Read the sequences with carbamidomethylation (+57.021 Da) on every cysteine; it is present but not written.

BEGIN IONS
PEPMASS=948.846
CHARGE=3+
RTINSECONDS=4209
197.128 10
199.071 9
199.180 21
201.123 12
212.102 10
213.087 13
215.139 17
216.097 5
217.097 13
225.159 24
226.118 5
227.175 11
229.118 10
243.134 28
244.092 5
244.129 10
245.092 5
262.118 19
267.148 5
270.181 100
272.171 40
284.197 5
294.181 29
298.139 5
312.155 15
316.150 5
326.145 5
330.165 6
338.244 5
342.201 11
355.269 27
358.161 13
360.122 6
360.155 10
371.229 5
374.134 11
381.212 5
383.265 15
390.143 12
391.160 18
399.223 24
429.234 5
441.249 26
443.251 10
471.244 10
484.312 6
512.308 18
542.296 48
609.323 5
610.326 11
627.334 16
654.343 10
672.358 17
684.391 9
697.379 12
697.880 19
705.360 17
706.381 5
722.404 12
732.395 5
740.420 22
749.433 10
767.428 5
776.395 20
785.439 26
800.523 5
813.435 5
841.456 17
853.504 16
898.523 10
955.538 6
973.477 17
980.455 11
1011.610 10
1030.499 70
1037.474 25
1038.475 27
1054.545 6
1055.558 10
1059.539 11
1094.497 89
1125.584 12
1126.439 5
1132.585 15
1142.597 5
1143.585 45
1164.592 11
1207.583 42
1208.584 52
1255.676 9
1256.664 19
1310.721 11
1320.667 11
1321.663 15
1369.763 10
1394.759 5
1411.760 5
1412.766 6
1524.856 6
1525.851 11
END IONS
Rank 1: IGVIEN(+0.98)LIDKVDTLIIGGGM(+15.99)AYTFFK, 0.99
Theoretical neutral mass: 2843.5031 Da
Matched intensity: 69%
Backbone bonds with an ion: 18 of 25
Source protein: Phosphoglycerate kinase (pgk, A3DBQ0)
Residues the ladder does not order: I1-V3, D9-D12, G19-M20, F25-K26
Marked peaks: y2 294.181, y3 441.249, y4 542.296, y5 705.360, y6 776.395, y8 980.455, y9 1037.474, y10 1094.497, y11 1207.583, y12 1320.667, b3 270.181, b4 383.265, b5 512.308, b6 627.334, b7 740.420, b8 853.504, b12 1310.721, b13 1411.760, b13²⁺ 706.381, b14 1524.856, y9-CH4SO 973.477, y10-CH4SO 1030.499, y11-CH4SO 1143.585, y12-CH4SO 1256.664, b6-H2O 609.323, b7-H2O 722.404, b13-H2O²⁺ 697.379, b13-NH3²⁺ 697.880, a4 355.269, a5 484.312, internal TL-H2O 197.128, internal LI-CO 199.180, internal N(+0.98)L-CO 201.123, internal TL 215.139, internal LI 227.175, internal N(+0.98)L 229.118, internal IE 243.134, internal DK 244.129, internal IIG 284.197, internal VDT-H2O 298.139, internal DTL-H2O 312.155, internal VDT 316.150, internal DTL 330.165, internal VIE 342.201, internal IEN(+0.98) 358.161, internal GVIE 399.223, internal VDTL 429.234, internal DTLI 443.251, internal IEN(+0.98)L 471.244, y9 iso1 1038.475, y11 iso1 1208.584, y12 iso1 1321.663, b13 iso1 1412.766

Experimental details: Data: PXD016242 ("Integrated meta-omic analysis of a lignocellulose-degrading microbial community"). The sample: organism: SEM1b microbial consortium (Ruminiclostridium thermocellum, Coprothermobacter proteolyticus, Methanothermobacter thermautotrophicus and others); material: cells from culture; medium: spruce cellulose medium; time: 13 h. The proteins were cleaved with trypsin. Tandem mass spectra were obtained on Q Exactive by means of HCD fragmentation.